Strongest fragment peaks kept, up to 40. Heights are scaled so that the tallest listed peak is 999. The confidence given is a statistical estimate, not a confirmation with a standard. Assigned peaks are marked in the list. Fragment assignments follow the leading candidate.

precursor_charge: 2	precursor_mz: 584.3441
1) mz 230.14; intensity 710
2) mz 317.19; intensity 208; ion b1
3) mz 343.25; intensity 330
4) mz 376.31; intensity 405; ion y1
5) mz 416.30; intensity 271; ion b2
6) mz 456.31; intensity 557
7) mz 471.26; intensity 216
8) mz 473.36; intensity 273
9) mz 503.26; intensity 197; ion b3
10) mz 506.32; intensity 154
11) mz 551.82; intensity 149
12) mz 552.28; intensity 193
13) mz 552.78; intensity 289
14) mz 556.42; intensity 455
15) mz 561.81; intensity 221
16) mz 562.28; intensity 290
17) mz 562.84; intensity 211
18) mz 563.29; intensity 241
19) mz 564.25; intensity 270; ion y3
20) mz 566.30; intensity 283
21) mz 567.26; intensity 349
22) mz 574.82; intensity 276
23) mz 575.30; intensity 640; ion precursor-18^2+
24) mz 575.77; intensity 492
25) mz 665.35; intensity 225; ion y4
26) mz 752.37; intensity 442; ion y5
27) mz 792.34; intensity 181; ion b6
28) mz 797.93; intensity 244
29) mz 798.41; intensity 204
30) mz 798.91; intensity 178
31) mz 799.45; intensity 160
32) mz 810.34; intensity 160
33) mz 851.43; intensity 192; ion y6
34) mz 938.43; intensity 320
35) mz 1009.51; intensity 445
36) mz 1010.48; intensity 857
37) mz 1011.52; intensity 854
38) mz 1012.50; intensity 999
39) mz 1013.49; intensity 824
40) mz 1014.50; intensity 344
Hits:
1. [+229.1629]-SVSTGMK[+229.1629] 95%
PTMs: a TMT 6/10/11-plex tag on the N-terminus and a TMT 6/10/11-plex tag on K7
Formula: C44[13C]8H92N10[15N]2O15S
Theoretical neutral mass: 1166.6735 Da
Bond coverage: 5 of 6
Precursor neutral mass: 1166.674 Da

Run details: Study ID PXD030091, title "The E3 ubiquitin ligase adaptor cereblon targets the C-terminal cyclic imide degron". The study covers Homo sapiens and Bos taurus. Recorded for this sample: strain: HEK293T; material: cells. The digest was prepared with trypsin. Spectra were acquired by CID fragmentation; the instrument was Orbitrap Fusion Lumos. Fragment m/z values are accurate only to about 0.5.